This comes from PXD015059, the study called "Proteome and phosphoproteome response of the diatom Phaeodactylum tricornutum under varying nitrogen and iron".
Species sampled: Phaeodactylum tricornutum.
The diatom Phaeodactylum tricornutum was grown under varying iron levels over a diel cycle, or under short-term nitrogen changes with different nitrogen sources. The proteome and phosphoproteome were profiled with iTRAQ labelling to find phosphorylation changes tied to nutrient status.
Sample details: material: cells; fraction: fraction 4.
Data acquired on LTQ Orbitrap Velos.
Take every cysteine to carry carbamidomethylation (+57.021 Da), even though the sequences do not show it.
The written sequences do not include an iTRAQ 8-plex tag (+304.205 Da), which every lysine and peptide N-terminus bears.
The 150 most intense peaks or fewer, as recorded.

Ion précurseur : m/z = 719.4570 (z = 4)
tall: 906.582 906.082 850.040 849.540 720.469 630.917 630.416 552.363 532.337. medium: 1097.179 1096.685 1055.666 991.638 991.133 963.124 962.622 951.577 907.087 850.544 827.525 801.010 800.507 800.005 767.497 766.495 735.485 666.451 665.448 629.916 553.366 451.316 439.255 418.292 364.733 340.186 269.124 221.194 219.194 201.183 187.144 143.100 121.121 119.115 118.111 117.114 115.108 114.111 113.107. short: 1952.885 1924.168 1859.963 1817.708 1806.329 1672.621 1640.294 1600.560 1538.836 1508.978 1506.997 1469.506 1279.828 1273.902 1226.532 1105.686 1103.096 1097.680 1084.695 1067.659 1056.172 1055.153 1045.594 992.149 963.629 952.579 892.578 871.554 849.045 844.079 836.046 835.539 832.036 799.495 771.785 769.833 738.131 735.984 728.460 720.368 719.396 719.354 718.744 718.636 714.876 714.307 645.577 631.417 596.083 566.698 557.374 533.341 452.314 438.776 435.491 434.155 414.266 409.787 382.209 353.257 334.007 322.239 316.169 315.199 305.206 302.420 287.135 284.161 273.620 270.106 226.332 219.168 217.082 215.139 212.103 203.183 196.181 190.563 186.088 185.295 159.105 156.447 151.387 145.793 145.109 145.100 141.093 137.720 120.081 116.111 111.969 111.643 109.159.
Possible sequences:
* LNPVVKPLEVLLGQTITK (confidence 99%)
Mods: only the fixed ones
Calculated mass: 2873.8086 Da
Precursor mass error: -3.4 ppm
Intensity explained: 72%
Backbone bonds with an ion: 15 of 17
Explained peaks: 113.107 = reporter ion, 114.111 = reporter ion, 115.108 = reporter ion, 116.111 = reporter ion, 117.114 = reporter ion, 118.111 = reporter ion, 119.115 = reporter ion, 121.121 = reporter ion, 186.088 = internal-GQ, 187.144 = internal-TI-CO, 212.103 = internal-NP, 215.139 = internal-TI, 269.124 = internal-GQT-H2O, 287.135 = internal-GQT, 340.186 = internal-PLE, 418.292 = b1+, 438.776 = y5-H2O++, 439.255 = internal-PLEV, 451.316 = y1+, 452.314 = y1+ M+1, 532.337 = b2+, 533.341 = b2+ M+1, 552.363 = y2+, 553.366 = y2+ M+1, 630.416 = b6++, 630.917 = b6++ M+1, 631.417 = b6++ M+2, 665.448 = y3+, 666.451 = y3+ M+1, 728.460 = b4+, 735.485 = b8++, 735.984 = b8++ M+1, 766.495 = y4+, 767.497 = y4+ M+1, 799.495 = y12-H2O++, 800.005 = b9++, 800.507 = b9++ M+1, 801.010 = b9++ M+2, 827.525 = b5+, 849.540 = b10++, 850.040 = b10++ M+1, 850.544 = b10++ M+2, 906.082 = b11++, 906.582 = b11++ M+1, 907.087 = b11++ M+2, 951.577 = y6+, 952.579 = y6+ M+1, 962.622 = b12++, 963.124 = b12++ M+1, 963.629 = b12++ M+2, 991.133 = b13++, 991.638 = b13++ M+1, 992.149 = b13++ M+2, 1055.153 = b14++, 1055.666 = b14++ M+1, 1056.172 = b14++ M+2, 1096.685 = b15-H2O++, 1097.179 = b15-H2O++ M+1, 1097.680 = b15-H2O++ M+2, 1105.686 = b15++